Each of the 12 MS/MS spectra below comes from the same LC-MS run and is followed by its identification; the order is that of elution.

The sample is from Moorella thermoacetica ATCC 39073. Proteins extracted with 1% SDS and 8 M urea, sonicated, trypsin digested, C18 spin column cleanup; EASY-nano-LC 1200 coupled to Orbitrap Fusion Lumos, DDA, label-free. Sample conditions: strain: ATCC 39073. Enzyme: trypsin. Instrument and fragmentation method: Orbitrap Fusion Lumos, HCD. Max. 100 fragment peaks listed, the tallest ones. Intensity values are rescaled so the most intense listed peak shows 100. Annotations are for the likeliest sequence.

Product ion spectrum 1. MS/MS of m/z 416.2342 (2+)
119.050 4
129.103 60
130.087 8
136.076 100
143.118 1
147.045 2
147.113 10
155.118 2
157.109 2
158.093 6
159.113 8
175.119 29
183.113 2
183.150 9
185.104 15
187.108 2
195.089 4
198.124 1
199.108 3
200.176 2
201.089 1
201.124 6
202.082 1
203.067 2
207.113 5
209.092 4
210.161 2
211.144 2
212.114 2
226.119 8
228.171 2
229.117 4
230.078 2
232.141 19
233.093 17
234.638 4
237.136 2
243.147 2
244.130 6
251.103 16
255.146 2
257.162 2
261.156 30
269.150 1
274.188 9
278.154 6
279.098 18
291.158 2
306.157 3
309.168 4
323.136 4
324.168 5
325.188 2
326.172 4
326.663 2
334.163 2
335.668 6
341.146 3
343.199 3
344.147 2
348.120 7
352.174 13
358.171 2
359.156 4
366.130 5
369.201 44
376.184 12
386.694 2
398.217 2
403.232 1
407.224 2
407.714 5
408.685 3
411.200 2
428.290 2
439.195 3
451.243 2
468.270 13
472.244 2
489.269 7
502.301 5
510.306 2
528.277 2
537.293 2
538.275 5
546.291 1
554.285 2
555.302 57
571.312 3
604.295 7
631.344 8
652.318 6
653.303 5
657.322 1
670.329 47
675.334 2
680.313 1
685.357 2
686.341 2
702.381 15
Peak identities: y1 +K (147.113); y2 +N (261.156); y3 +D (376.184); y4 +L (489.269); y5 +D (604.295); b2 +KV (228.171); b3 +D (343.199); b5 +LD (571.312); b6 +N (685.357); y1-H2O (129.103); y1-NH3 (130.087); y2-H2O (243.147); y2-NH3 (244.130); y3-H2O (358.171); y3-NH3 (359.156); y4-NH3 (472.244); y6-NH3 (686.341); b2-H2O (210.161); b2-NH3 (211.144); b3-H2O (325.188); b3-NH3 (326.172); b5-NH3 (554.285); a2 (200.176)
Peptide candidates:
* KVDLDNK | 90%
PTMs: none
Molecular formula: C35H62N10O13
Error: +4.9 ppm
Further peaks fit a co-eluting peptide: YDSVHGR, 2+, precursor 417.20. Ions: y1 (175.119); y2 (232.141); b2 (279.098); b3 (366.130); y3 (369.201); y4 (468.270); y5 (555.302); y6 (670.329)

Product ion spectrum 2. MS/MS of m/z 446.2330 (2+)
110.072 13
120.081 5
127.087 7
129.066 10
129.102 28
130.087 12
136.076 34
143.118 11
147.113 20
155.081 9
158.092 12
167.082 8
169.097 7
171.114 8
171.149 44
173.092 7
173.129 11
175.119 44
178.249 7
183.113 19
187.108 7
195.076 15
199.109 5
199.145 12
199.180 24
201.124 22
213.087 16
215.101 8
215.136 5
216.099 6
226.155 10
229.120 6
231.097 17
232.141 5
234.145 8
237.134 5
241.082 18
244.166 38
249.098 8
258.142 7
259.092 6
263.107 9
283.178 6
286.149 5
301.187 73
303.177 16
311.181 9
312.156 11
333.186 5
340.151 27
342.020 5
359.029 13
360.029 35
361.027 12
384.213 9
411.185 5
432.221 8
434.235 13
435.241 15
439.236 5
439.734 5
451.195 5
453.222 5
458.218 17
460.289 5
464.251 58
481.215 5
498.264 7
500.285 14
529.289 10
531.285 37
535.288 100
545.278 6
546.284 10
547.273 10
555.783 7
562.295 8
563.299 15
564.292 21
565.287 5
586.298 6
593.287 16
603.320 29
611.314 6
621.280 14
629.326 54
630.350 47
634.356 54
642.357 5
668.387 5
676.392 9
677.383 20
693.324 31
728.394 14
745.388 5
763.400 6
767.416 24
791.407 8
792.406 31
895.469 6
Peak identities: y1 +R (175.119); y3 +M(ox)E (451.195); y4 +I (564.292); y5 +E (693.324); y6 +V (792.406); b2 +VV (199.145); y1-NH3 (158.092); y2-H2O (286.149); y4-CH4SO (500.285); y5-CH4SO (629.326); y6-CH4SO (728.394); a2 (171.149)
Peptide candidates:
* VVEIM(ox)ER | 90%
PTMs: oxidation on M5
Molecular formula: C37H66N10O13S
Error: -1.9 ppm
Source protein: Small ribosomal subunit protein uS17 (rpsQ, Q2RFQ6)
Further peaks fit a co-eluting peptide: EEVAYGPK, 2+, precursor 446.73. Ions: y1 (147.113); y2 (244.166); b2 (259.092); y3 (301.187); y4 (464.251); y5 (535.288); y6 (634.356); y7 (763.400)

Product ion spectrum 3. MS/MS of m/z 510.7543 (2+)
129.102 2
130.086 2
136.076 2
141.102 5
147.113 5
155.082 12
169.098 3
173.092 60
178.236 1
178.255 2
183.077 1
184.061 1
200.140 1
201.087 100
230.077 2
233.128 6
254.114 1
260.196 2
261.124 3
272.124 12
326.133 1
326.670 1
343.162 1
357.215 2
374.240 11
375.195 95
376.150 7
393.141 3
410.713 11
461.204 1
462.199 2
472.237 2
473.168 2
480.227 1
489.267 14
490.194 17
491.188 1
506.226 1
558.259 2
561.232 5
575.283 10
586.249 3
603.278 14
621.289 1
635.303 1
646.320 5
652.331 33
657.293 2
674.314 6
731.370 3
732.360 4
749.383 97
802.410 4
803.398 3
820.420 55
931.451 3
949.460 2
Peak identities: y1 +K (147.113); y2 +I (260.196); y3 +N (374.240); y4 +D (489.267); y5 +Y (652.331); y5++ (326.670); y6 +P (749.383); y6++ (375.195); y7 +A (820.420); y7++ (410.713); y8 +E (949.460); b2 +AE (201.087); b3 +A (272.124); y1-H2O (129.102); y1-NH3 (130.086); y3-NH3 (357.215); y4-NH3 (472.237); y5-NH3 (635.303); y6-H2O (731.370); y6-NH3 (732.360); y7-H2O (802.410); y7-NH3 (803.398); y8-H2O (931.451); b2-H2O (183.077); b3-H2O (254.114); a2 (173.092); internal AP-CO (141.102); internal AP (169.098); internal DN (230.077); internal PY-CO (233.128); internal PY (261.124); internal DNI (343.162); internal PYD (376.150); internal YDN (393.141); internal EAPY (461.204); internal PYDN (490.194); internal YDNI (506.226); internal PYDNI (603.278); imm(Y) (136.076)
Peptide candidates:
* AEAPYDNIK | 99%
PTMs: none
Molecular formula: C45H69N11O16
Error: +1.6 ppm

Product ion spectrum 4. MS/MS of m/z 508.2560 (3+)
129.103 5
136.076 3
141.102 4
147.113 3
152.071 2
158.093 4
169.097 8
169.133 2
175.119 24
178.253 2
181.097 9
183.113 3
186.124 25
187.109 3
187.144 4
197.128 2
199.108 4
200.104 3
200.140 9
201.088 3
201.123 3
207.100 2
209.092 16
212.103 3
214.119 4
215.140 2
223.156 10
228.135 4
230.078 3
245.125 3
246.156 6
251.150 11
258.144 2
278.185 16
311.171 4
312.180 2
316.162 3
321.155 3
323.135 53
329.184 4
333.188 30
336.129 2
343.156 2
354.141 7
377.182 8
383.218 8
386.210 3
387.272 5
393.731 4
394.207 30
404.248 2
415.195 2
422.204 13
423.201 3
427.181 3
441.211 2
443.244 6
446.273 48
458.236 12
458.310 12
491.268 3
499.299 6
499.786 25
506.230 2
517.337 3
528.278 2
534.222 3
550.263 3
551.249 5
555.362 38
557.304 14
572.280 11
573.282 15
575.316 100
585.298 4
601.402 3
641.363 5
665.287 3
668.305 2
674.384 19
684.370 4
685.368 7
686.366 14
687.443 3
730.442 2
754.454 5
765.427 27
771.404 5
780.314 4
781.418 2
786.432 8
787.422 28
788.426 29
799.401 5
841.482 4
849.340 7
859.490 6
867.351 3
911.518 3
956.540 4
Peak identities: y1 +R (175.119); y3 +LV (387.272); y4 +A (458.310); y5 +P (555.362); y5++ (278.185); b3 +SEH (354.141); b5 +PV (550.263); b6 +D (665.287); b7 +D (780.314); b8 +S (867.351); y1-NH3 (158.093); y10-NH3++ (528.278); b3-H2O (336.129); b8-H2O (849.340)
Peptide candidates:
* SEHPVDDSTPALVR | 90%
PTMs: none
Molecular formula: C64H103N19O24
Error: +2.5 ppm
Further peaks fit a co-eluting peptide: EPNVELSAR, 2+, precursor 507.76. Ions: y2 (246.156); y3 (333.188); y4 (446.273); y5 (575.316); y6 (674.384); y7 (788.426)

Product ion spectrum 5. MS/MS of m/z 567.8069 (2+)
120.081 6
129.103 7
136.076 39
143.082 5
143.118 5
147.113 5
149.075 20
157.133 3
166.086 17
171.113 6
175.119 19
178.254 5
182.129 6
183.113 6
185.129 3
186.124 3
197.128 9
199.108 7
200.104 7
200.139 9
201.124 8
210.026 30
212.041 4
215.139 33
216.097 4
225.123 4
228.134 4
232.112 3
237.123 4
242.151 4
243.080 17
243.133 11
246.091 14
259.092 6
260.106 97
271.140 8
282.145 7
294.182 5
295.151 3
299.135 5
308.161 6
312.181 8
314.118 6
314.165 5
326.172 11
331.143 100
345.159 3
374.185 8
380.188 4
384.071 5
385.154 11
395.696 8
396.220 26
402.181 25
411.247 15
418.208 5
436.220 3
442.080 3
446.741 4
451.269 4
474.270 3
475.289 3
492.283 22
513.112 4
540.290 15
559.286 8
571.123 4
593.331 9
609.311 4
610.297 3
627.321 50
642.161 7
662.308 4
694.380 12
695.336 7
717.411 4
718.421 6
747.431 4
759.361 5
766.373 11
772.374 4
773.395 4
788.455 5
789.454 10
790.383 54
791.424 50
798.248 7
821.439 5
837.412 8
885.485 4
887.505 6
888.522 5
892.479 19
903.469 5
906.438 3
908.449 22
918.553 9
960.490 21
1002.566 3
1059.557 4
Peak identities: y1 +K (147.113); y2 +F (294.182); y4 +PT (492.283); y5 +T (593.331); y6 +T (694.380); y7 +P (791.424); y7++ (396.220); y8 +T (892.479); y8++ (446.741); b2 +EI (243.133); y1-H2O (129.103); y4-H2O (474.270); b2-H2O (225.123); b3-H2O (326.172); a2 (215.139); precursor-NH3++ (559.286); imm(F) (120.081)
Peptide candidates:
* EITPTTPTFK | 99%
PTMs: none
Molecular formula: C52H83N11O17
Error: +2.1 ppm
Source protein: SLH domain-containing protein (Moth_2341, Q2RG12)
Further peaks fit a co-eluting peptide: QVAAAEDYLR, 2+, precursor 568.29. Ions: y1 (175.119); b2 (228.134); y3 (451.269); y5 (695.336); y6 (766.373); y7 (837.412); y8 (908.449)

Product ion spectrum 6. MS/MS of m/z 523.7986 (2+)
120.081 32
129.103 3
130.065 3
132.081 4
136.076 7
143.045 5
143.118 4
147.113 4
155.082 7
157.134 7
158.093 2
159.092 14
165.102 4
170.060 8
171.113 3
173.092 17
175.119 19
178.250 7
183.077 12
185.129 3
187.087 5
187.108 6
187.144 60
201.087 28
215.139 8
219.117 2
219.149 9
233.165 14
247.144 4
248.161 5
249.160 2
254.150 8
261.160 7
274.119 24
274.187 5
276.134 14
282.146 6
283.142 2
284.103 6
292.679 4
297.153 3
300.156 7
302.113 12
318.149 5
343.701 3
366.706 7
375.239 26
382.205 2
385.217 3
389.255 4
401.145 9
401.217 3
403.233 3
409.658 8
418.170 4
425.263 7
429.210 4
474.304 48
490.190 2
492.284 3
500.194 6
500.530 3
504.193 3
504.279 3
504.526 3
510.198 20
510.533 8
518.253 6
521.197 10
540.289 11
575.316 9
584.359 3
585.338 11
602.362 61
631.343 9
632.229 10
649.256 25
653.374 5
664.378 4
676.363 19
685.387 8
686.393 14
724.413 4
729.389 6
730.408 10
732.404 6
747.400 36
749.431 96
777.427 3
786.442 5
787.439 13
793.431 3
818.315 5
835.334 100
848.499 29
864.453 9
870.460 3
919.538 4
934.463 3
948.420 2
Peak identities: y1 +K (147.113); y6 (685.387); y7 +T (786.442); b2 +FL (261.160); y1-H2O (129.103); a2 (233.165); imm(F) (120.081)
Peptide candidates:
* FLTPAQLEK | 90%
PTMs: none
Molecular formula: C49H79N11O14
Error: +1.8 ppm
Further peaks fit a co-eluting peptide: EAVFQVTVR, 2+, precursor 524.79. Ions: y1 (175.119); b2 (201.087); y2 (274.187); b3 (300.156); y4 (474.304); y5 (602.362); y6 (749.431); y7 (848.499); y8 (919.538)

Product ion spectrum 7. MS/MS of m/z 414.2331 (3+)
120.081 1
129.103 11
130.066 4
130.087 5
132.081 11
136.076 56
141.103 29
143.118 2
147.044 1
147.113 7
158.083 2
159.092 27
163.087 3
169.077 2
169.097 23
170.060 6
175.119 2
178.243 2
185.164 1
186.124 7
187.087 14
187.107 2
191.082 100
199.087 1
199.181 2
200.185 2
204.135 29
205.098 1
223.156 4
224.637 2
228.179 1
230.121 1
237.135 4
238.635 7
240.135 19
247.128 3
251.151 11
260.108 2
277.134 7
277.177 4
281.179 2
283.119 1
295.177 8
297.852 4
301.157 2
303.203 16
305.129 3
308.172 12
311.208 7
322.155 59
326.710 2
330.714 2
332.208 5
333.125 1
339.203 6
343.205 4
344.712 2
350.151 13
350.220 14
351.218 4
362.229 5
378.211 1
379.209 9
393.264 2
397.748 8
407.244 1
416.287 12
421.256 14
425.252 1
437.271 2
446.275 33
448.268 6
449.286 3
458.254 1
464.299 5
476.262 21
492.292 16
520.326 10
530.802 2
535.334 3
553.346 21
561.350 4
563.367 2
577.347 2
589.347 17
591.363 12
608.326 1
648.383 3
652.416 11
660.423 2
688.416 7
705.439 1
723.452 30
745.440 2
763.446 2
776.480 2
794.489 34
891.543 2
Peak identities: y1 +K (147.113); y2 +G (204.135); y3 +V (303.203); y4 +L (416.287); y5 +H (553.346); y5++ (277.177); y6 +V (652.416); y6++ (326.710); y7 +A (723.452); y7++ (362.229); y8 +A (794.489); y8++ (397.748); y9 +P (891.543); y9++ (446.275); y9+++ (297.852); b2 +YW (350.151); y1-H2O (129.103); y1-NH3 (130.087); y2-H2O (186.124); y2-NH3 (187.107); y10-NH3++ (530.802); a2 (322.155); internal PA-CO (141.103); internal PA (169.097); internal HL-CO (223.156); internal VH (237.135); internal PAA (240.135); internal HL (251.151); internal AVH (308.172); internal PAAV (339.203); internal VHL (350.220); internal AAVH (379.209); internal HLVG (407.244); internal AVHL (421.256); internal VHLV (449.286); internal PAAVH (476.262); internal PAAVHL (589.347); imm(Y) (136.076); imm(W) (159.092)
Peptide candidates:
* YWPAAVHLVGK | 99%
PTMs: none
Molecular formula: C61H89N15O13
Error: +0.8 ppm

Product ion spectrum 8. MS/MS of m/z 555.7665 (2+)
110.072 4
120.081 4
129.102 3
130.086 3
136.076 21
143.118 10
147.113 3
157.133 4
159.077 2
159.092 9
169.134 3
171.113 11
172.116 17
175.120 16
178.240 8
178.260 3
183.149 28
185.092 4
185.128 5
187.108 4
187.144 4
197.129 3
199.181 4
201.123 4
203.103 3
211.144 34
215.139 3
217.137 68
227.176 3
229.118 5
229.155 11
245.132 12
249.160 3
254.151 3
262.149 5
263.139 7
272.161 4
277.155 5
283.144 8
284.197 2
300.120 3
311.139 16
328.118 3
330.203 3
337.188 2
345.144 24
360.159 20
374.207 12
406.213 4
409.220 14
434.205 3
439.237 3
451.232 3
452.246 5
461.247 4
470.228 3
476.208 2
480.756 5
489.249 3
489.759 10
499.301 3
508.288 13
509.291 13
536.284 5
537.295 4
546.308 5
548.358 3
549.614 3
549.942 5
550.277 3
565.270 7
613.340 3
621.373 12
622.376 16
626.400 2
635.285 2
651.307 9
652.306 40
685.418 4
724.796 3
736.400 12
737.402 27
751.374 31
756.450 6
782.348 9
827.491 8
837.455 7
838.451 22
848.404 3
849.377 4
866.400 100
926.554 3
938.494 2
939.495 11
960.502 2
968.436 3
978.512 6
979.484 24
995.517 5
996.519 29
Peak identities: y1 +R (175.120); y3 +FE (451.232); y4 +N (565.270); y4++ (283.144); y5 +S (652.306); y6 +V (751.374); y7 +D (866.400); y8 +L (979.484); b2 +ML (245.132); b3 +D (360.159); y3-NH3 (434.205); y5-NH3 (635.285); y7-NH3 (849.377); a2 (217.137); imm(F) (120.081)
Peptide candidates:
* MLDVSNFER | 99%
PTMs: none
Molecular formula: C47H75N13O16S
Error: +0.8 ppm
Further peaks fit a co-eluting peptide: LAVAAHLLFR, 2+, precursor 555.84. Ions: b2 (185.128); b3 (284.197); y4 (548.358); y5 (685.418); y6 (756.450); y7 (827.491); y8 (926.554)

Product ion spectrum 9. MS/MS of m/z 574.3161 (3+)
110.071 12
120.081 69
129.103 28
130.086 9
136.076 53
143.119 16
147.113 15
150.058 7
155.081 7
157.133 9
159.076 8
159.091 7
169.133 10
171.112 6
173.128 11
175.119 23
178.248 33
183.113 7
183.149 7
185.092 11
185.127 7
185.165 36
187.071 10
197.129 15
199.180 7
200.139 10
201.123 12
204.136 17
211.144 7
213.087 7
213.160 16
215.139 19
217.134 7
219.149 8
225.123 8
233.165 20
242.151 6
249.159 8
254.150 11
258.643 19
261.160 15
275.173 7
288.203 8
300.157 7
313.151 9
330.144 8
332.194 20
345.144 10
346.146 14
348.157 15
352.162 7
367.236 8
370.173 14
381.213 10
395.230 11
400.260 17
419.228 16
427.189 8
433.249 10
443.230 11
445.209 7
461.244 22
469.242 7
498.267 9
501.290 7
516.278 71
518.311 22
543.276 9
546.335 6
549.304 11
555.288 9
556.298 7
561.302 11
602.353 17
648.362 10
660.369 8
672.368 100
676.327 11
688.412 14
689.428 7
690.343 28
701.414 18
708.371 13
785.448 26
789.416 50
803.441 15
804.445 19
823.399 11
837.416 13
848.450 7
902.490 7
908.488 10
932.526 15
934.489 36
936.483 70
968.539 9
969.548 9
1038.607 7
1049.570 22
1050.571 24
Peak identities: y1 +K (147.113); y2 +G (204.136); y3 +A (275.173); y4 +G (332.194); y5 +S (419.228); y6 +P (516.278); y6++ (258.643); y8 +VG (672.368); y9 +L (785.448); y10 +F (932.526); b5 (543.276); b6 +F (690.343); b7 +V (789.416); b8 +F (936.483); b9 +L (1049.570); y1-H2O (129.103); y1-NH3 (130.086); y6-H2O (498.267); y7-H2O (555.288); a2 (201.123); a8 (908.488); internal VGP (254.150); internal PSGA (313.151); internal LVGP (367.236); internal PSGAG (370.173); imm(F) (120.081); b9 isotope (1050.571)
Peptide candidates:
* IDKGEFVFLVGPSGAGK | 99%
PTMs: none
Molecular formula: C80H125N19O23
Error: +4.0 ppm
Further peaks fit a co-eluting peptide: IVMDAVPFVR, 2+, precursor 573.82. Ions: y1 (175.119); b2 (213.160); y4 (518.311); y6 (688.412); y7 (803.441); y8 (934.489)

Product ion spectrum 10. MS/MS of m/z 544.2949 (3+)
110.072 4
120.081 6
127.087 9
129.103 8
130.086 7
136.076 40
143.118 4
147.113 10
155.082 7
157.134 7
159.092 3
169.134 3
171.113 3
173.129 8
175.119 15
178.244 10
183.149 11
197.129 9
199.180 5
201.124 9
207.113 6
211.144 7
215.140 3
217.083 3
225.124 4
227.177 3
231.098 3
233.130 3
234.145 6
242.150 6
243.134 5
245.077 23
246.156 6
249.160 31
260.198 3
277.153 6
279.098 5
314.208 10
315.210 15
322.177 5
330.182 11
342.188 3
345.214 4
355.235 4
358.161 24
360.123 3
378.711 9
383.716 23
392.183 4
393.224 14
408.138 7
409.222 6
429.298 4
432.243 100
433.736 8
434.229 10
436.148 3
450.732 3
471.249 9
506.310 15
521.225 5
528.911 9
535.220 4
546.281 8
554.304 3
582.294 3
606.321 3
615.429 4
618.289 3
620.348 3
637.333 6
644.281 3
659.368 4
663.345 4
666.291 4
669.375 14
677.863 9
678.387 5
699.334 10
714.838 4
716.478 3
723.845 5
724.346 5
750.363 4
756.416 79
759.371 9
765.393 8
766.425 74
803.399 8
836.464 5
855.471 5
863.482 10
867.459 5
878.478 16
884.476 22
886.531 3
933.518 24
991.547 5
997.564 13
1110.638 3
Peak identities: y1 +R (175.119); y2 +A (246.156); y3 +Y (409.222); y4 +H (546.281); y5 +L (659.368); y5++ (330.182); y6 +P (756.416); y6++ (378.711); y7 +Q (884.476); y8 +L (997.564); y9 +L (1110.638); y10++ +E (620.348); y11++ +D (677.863); b2 +LY (277.153); b3 +D (392.183); b4 +E (521.225); y7-NH3 (867.459); y7-NH3++ (434.229); a2 (249.160); internal LLQ (355.235); internal DEL (358.161); internal DELL (471.249); imm(H) (110.072); imm(Y) (136.076)
Peptide candidates:
* LYDELLQPLHYAR | 90%
PTMs: none
Molecular formula: C76H115N19O21
Error: +7.0 ppm

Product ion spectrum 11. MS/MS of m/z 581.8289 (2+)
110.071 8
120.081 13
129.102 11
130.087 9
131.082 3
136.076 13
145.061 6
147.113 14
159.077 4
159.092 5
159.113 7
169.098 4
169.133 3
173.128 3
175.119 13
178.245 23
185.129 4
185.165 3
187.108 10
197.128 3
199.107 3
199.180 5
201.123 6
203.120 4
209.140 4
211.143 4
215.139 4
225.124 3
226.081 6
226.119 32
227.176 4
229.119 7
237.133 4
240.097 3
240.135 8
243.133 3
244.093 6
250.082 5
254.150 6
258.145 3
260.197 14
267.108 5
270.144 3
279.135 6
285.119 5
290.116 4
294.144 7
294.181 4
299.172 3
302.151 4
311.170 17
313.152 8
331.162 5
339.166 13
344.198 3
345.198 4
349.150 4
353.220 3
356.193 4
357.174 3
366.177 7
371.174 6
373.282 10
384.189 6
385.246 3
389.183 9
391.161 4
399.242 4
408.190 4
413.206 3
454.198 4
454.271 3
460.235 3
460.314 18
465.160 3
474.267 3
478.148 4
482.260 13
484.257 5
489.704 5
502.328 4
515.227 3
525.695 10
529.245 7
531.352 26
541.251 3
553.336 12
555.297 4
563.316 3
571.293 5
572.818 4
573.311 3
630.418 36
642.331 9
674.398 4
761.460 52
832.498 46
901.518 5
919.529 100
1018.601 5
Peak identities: y1 +K (147.113); y2 +L (260.197); y3 +I (373.282); y4 +S (460.314); y5 +A (531.352); y6 +V (630.418); y7 +M (761.460); y8 +A (832.498); y9 +S (919.529); y10 +V (1018.601); b2 +GS (145.061); b4 +VS (331.162); y1-H2O (129.102); y1-NH3 (130.087); y9-H2O (901.518); b3-H2O (226.119); b4-H2O (313.152); b5-H2O (384.189); b6-H2O (515.227); precursor-H2O++ (572.818); precursor-NH3++ (573.311); internal SA-CO (131.082); internal SA (159.077); internal SV-CO (159.113); internal SV-H2O (169.098); internal SI-CO (173.128); internal SV (187.108); internal IL-CO (199.180); internal SI (201.123); internal IL (227.176); internal VSA-H2O (240.135); internal VSA (258.145); internal SAM (290.116); internal AMV (302.151); internal ASIL (385.246); internal VSAM (389.183)
Peptide candidates:
* GSVSAMVASILK | 99%
PTMs: none
Molecular formula: C50H91N13O16S
Error: +0.4 ppm

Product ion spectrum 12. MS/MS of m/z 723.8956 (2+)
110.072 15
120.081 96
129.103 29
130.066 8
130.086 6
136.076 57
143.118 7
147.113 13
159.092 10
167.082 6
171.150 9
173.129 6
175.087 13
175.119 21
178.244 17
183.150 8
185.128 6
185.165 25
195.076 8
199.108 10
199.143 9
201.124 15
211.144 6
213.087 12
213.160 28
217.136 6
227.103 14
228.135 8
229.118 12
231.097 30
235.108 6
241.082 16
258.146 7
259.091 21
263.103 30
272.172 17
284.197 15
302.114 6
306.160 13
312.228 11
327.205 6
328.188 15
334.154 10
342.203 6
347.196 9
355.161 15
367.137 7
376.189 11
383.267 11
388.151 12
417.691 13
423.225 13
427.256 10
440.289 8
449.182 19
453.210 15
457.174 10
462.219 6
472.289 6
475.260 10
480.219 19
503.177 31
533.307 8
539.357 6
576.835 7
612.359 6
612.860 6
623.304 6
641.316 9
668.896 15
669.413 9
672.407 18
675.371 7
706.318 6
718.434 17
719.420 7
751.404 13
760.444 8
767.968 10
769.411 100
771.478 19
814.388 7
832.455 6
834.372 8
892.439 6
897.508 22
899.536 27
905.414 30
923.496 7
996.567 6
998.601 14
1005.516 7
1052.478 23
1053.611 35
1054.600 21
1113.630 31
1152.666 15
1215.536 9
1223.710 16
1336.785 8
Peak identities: y1 +R (175.119); y2 +P (272.172); y4 +SL (472.289); y6 +SI (672.407); y7 +V (771.478); y8 +Q (899.536); y9 +V (998.601); y10 +D (1113.630); b2 +FW (334.154); b3 +D (449.182); a2 (306.160); internal VQV (327.205); imm(F) (120.081); imm(W) (159.092)
Peptide candidates:
* FWDVQVSISLPR | 90%
PTMs: none
Molecular formula: C68H103N17O18
Error: +6.9 ppm
Further peaks fit a co-eluting peptide: EEFDLVVLAVGVKPPIDAEK, 3+, precursor 723.40. Ions: y1 (147.113); b2 (259.091); y3 (347.196); y4 (462.219); y7 (769.411); y8 (897.508); y11 (1152.666); y12 (1223.710); y13 (1336.785)